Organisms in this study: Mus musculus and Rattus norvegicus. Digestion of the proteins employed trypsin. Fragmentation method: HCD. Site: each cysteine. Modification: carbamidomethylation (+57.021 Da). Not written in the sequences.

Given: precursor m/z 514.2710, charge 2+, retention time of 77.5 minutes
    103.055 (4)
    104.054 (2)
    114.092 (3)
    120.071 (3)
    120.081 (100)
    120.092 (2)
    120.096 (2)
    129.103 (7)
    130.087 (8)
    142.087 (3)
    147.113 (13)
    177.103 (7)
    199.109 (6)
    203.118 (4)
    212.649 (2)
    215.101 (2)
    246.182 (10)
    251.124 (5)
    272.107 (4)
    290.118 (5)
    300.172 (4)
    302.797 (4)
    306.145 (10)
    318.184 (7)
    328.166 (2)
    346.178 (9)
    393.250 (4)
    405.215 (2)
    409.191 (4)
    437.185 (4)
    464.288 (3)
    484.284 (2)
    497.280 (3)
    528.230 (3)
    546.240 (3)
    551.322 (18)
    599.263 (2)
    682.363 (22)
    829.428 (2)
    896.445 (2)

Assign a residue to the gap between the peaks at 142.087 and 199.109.
The match is glycine (G): gap 57.022, residue mass 57.021.

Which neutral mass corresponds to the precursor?
Using (m/z − 1.00728) × 2, the mass is 1026.527 Da.

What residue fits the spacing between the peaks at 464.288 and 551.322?
A difference of 87.034 is observed; it matches serine (S), residue mass 87.032.

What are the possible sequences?
#1 (fo)-LGFMSAFVK	0.85
#2 other	0.15

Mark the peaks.
y1 147.113 | y2 246.182 | y3 393.250 | y4 464.288 | y5 551.322 | y6 682.363 | y7 829.428 | b1 142.087 | b2 199.109 | b3 346.178 | y1-H2O 129.103 | y1-NH3 130.087 | b3-H2O 328.166 | b5-H2O 546.240 | a1 114.092 | a3 318.184 | MSA-H2O internal 272.107 | MSA internal 290.118 | SAF internal 306.145 | SAFV internal 405.215 | FMSA internal 437.185 | Imm-M 104.054 | Imm-F 120.081

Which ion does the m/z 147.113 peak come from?
It is y1 at m/z 147.113: the last residue (K), charge 1+.

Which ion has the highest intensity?
Ion Imm-F is the peak at m/z 120.081: the immonium ion of phenylalanine.

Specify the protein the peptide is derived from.
Dihydrolipoyllysine-residue succinyltransferase component of 2-oxoglutarate dehydrogenase complex, mitochondrial (Dlst, Q9D2G2, Mus musculus), residues 279 to 287; the same sequence is also encoded elsewhere (other genes: 1).

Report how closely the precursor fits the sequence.
Calculation gives m/z 514.2677, hence an error of +6.4 ppm.